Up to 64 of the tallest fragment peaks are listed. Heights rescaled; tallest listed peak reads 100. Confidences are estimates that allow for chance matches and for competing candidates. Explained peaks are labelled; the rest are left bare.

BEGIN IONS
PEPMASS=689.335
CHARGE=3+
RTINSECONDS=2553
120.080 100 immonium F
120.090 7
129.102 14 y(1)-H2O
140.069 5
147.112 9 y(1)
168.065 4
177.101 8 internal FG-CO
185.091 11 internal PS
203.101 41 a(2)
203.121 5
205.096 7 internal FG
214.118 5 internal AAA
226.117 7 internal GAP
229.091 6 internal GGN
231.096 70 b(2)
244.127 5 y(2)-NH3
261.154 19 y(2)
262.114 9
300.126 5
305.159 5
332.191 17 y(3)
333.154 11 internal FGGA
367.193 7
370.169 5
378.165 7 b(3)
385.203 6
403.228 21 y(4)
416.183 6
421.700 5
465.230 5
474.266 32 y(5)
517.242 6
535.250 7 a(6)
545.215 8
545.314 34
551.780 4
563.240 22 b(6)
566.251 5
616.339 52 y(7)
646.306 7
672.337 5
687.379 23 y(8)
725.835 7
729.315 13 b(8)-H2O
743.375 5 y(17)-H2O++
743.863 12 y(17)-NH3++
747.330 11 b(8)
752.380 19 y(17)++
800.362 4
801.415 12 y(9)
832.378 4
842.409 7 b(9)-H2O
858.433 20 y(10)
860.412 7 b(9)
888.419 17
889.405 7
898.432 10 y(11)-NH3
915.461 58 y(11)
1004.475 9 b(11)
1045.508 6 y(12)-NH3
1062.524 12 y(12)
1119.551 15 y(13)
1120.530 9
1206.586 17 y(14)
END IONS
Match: TEFGGAPSLSGFGGNAAAAAANK 99%
Modified residues: none; Calculated monoisotopic mass: 2064.9865 Da; Bonds covered: 17 of 22; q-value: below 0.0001; Source protein: ATP-dependent RNA helicase glh-4 (glh-4, O76743); Protein positions: 74-96

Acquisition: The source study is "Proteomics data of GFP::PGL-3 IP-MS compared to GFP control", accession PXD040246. The sample analysed here came from Caenorhabditis elegans. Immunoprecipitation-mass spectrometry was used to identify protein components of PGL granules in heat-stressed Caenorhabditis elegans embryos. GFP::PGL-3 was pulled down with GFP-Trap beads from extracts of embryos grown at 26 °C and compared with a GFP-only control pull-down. Sample conditions: material: embryos; treatment: heat stress (26 °C); extract: GFP-Trap immunoprecipitation. Enzyme: trypsin. Tandem mass spectra were obtained on Orbitrap Exploris 480 by means of HCD fragmentation.